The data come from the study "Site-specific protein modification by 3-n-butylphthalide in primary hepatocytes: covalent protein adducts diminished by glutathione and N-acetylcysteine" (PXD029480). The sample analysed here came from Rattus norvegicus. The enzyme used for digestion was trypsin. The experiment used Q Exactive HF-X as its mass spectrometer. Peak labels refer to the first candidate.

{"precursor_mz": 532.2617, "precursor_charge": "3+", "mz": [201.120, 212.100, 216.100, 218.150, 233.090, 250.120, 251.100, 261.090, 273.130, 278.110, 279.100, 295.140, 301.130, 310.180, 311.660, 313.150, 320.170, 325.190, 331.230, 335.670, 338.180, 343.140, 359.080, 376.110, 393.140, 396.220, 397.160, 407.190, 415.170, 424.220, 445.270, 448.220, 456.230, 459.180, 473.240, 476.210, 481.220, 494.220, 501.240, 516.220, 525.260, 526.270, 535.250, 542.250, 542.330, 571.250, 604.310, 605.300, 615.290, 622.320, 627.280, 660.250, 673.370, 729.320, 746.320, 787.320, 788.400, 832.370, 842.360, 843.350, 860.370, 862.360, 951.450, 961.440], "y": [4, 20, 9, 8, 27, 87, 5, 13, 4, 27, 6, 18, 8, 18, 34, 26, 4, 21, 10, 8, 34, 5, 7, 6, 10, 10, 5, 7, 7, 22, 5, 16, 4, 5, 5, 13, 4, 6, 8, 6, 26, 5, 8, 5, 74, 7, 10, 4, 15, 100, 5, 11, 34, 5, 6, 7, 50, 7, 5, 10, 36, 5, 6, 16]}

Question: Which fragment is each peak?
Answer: b2 at 201.120; int(PTN-H2O) at 295.140; y2 at 310.180; y5++ at 311.660; int(PTN) at 313.150; b3-H2O at 320.170; b3 at 338.180; y3-NH3 at 407.190; int(HYN) at 415.170; y3 at 424.220; int(PTNY) at 476.210; b4 at 501.240; y4 at 525.260; y5-H2O at 604.310; y5-NH3 at 605.300; b5 at 615.290; y5 at 622.320; b6 at 746.320; a8 at 832.370; b8-H2O at 842.360; b8-NH3 at 843.350; b8 at 860.370

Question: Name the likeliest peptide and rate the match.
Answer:
1) TVHYNMGGIPTNYK (almost certain, 99%)